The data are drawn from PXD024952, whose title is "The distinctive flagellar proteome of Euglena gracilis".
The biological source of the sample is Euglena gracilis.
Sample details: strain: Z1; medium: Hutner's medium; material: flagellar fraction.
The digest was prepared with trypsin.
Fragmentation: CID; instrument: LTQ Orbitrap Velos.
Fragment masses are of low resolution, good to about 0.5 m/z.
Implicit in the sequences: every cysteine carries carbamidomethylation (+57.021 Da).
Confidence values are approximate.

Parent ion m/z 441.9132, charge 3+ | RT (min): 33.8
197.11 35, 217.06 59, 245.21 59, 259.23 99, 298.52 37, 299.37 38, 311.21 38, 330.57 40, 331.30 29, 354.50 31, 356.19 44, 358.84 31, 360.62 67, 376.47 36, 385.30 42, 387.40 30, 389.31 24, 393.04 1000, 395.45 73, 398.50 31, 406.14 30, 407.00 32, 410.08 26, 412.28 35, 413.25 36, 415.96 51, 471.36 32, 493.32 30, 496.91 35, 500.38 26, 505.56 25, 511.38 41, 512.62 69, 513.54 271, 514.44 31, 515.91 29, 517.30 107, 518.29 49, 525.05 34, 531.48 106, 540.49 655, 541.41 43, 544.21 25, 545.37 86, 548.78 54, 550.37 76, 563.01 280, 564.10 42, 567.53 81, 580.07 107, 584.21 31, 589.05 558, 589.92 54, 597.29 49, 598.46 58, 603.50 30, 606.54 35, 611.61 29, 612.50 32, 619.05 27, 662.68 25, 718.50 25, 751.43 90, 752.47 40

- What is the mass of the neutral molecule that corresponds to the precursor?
  1322.718 Da. Working: subtract the proton mass 1.00728 from the m/z, then multiply by 3.

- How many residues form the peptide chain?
  11 residues.

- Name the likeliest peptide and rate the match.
  FPSIKPHPWSK
Chance of being right: 95%

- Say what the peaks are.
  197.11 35 [none], 217.06 59 [none], 245.21 59 [b(2)], 259.23 99 [y(4)++], 298.52 37 [none], 299.37 38 [none], 311.21 38 [none], 330.57 40 [none], 331.30 29 [none], 354.50 31 [none], 356.19 44 [none], 358.84 31 [none], 360.62 67 [none], 376.47 36 [none], 385.30 42 [none], 387.40 30 [none], 389.31 24 [none], 393.04 1000 [y(10)+++], 395.45 73 [none], 398.50 31 [none], 406.14 30 [none], 407.00 32 [none], 410.08 26 [none], 412.28 35 [none], 413.25 36 [none], 415.96 51 [none], 471.36 32 [none], 493.32 30 [none], 496.91 35 [none], 500.38 26 [none], 505.56 25 [none], 511.38 41 [none], 512.62 69 [none], 513.54 271 [none], 514.44 31 [none], 515.91 29 [none], 517.30 107 [y(4)], 518.29 49 [y(4) M+1], 525.05 34 [none], 531.48 106 [y(9)-H2O++], 540.49 655 [y(9)++], 541.41 43 [none], 544.21 25 [none], 545.37 86 [none], 548.78 54 [none], 550.37 76 [none], 563.01 280 [none], 564.10 42 [none], 567.53 81 [none], 580.07 107 [none], 584.21 31 [none], 589.05 558 [y(10)++], 589.92 54 [none], 597.29 49 [none], 598.46 58 [none], 603.50 30 [none], 606.54 35 [none], 611.61 29 [none], 612.50 32 [none], 619.05 27 [none], 662.68 25 [none], 718.50 25 [none], 751.43 90 [y(6)], 752.47 40 [y(6) M+1]

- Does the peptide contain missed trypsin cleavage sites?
  No, none.

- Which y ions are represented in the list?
  y4, y6, y9 and y10.

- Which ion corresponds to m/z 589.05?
  The m/z 589.05 peak is y(10)++, meaning the last 10 residues (PSIKPHPWSK), charge 2+.